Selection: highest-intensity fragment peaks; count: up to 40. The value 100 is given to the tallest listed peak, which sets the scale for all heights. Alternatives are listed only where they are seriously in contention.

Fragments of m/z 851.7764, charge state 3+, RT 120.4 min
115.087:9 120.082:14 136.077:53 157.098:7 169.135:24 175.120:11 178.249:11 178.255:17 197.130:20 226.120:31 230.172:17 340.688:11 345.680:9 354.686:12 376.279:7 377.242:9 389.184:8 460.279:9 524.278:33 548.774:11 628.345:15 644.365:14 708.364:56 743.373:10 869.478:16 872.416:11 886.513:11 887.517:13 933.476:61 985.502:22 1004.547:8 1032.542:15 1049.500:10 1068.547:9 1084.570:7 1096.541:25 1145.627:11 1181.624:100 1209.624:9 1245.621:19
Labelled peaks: 175.12: y1 | 1049.50: y9 | 1245.62: y11 | 377.24: b1 | 524.28: b2 | 708.36: b4 | 933.48: b6 | 1096.54: b7 | 1209.62: b8 | 628.35: y6-CH4SO | 743.37: y7-CH4SO | 872.42: y8-CH4SO | 985.50: y9-CH4SO | 1084.57: y10-CH4SO | 460.28: b2-CH4SO | 644.37: b4-CH4SO | 869.48: b6-CH4SO | 1032.54: b7-CH4SO | 1145.63: b8-CH4SO | 1068.55: a7 | 1181.62: a8 | 389.18: internal PQY | 120.08: Imm-F | 136.08: Imm-Y | 230.17: whole tag
Candidates, best first:
1) (tmt)-FM(ox)PSPQYLVPVLEDEVM(ox)AAR - highly likely, 90%
Mods: a TMT 6/10/11-plex tag on the N-terminus, oxidation on M2 and oxidation on M17
Theoretical neutral mass: 2552.2858 Da
Error: +8.5 ppm
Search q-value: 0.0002
From protein: Uncharacterized protein (Dhaf_0102, B8FY66)
Residues: 195-214
Measured neutral mass: 2552.307 Da

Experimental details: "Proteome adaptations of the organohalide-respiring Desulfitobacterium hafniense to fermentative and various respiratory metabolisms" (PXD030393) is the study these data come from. Species sampled: Desulfitobacterium hafniense DCB-2. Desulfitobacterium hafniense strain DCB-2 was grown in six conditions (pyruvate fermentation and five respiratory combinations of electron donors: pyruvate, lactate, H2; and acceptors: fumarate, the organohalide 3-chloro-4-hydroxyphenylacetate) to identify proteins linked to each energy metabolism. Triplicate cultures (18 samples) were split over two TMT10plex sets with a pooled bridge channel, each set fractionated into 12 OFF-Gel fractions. The sample: strain: DCB-2; material: cells; extract: OFF-Gel peptide fraction; fraction: 01. Enzyme: trypsin. Spectra were recorded on Orbitrap Fusion Lumos using HCD fragmentation.